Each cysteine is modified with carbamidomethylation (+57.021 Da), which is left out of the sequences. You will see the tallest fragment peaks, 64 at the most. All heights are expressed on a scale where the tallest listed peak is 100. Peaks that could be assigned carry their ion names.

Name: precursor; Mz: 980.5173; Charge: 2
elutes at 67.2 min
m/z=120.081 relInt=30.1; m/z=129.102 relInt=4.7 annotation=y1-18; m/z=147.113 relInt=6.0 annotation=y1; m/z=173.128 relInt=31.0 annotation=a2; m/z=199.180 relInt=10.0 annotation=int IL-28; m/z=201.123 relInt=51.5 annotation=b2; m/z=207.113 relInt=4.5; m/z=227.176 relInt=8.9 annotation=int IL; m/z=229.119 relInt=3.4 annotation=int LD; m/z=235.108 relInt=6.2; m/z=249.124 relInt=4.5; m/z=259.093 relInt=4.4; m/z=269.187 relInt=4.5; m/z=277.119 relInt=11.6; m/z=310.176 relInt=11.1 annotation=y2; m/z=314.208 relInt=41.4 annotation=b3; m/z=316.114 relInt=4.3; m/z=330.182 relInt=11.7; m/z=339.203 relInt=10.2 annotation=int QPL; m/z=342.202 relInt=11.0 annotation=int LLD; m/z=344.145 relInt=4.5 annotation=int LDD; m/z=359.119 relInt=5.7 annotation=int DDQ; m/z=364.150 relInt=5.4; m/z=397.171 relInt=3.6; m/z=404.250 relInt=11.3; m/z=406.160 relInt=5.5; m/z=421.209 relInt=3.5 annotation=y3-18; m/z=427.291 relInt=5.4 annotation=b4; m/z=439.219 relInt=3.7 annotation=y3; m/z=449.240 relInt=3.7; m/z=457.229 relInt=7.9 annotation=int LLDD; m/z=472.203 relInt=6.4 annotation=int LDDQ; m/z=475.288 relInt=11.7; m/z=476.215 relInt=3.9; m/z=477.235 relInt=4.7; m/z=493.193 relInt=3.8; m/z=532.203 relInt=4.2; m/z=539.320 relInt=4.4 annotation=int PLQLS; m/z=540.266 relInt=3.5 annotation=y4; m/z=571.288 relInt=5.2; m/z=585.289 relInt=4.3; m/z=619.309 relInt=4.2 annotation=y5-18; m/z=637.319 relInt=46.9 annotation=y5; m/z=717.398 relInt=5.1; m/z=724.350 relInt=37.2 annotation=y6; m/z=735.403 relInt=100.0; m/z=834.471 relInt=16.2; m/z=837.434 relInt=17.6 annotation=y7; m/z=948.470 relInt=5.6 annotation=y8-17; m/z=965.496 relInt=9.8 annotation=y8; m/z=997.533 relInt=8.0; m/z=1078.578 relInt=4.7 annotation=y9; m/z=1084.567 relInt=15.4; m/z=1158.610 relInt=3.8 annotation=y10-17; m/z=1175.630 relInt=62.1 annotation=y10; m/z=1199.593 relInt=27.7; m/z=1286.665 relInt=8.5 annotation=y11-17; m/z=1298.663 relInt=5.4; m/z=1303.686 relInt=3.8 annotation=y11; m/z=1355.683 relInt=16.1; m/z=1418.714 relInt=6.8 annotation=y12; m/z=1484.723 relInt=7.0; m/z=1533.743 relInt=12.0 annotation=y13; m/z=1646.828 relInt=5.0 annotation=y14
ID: SILLDDQPLQLSPTEYK, probability 99%
Modifications: none; Calculated monoisotopic mass: 1959.0201 Da; Error: -0.0 ppm; From protein: Stage 0 sporulation protein A homolog (GQ588_12450, A0A857DJ66); Position in protein: 143-159; Taxon: Dehalobacter restrictus; Order taken from the database: S1-I2
Probably co-isolated: LSFEEGVDSYVPYAGSLK [z=2] - 404.250 -> y4 | 475.288 -> y5 | 477.235 -> b4 | 735.403 -> y7 | 834.471 -> y8 | 997.533 -> y9 | 1084.567 -> y10 | 1199.593 -> y11 | 1298.663 -> y12 | 1355.683 -> y13 | 1484.723 -> y14

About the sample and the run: Species sampled: Dehalobacter restrictus. Proteolysis: trypsin. Instrument: Orbitrap Exploris 480, HCD.